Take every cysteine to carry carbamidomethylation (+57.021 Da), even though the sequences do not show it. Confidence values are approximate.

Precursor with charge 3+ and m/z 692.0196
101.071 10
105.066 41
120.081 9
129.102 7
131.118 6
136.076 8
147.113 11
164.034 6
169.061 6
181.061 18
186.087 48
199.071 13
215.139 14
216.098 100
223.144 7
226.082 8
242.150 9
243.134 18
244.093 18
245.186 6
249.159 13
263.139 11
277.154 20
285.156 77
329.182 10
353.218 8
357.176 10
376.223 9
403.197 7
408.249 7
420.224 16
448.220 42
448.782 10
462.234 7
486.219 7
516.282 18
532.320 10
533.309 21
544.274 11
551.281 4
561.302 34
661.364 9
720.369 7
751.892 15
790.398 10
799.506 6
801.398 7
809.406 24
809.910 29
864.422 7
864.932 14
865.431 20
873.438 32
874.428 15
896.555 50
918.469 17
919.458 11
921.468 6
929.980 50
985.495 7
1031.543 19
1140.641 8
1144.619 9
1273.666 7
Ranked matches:
#1 SQLQDTQELLQEETRQK	99%
Monoisotopic mass: 2073.0338 Da; Cleavages seen: 12 of 16; Observed mass: 2073.037 Da; Order not shown by the fragments: S1-Q2, T6-Q7, T14-Q16
Interpreted peaks: 101.071 [imm Q]; 129.102 [y1-H2O]; 147.113 [y1]; 199.071 [b2-NH3]; 216.098 [b2]; 329.182 [b3]; 357.176 [int. LQD]; 516.282 [y8^2+]; 532.320 [y4]; 661.364 [y5]; 751.892 [y12^2+]; 790.398 [y6]; 809.406 [y13^2+]; 809.910 [y13^2+ iso1]; 864.422 [y14-H2O^2+]; 864.932 [y14-NH3^2+]; 865.431 [y14-NH3^2+ iso1]; 873.438 [y14^2+]; 918.469 [y7]; 921.468 [y15-NH3^2+]; 929.980 [y15^2+]; 985.495 [y16-NH3^2+]; 1031.543 [y8]; 1144.619 [y9]; 1273.666 [y10]

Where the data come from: Organism(s): Homo sapiens. The sample: method: Q Exactive, LC-MS/MS. Fragmentation used: HCD.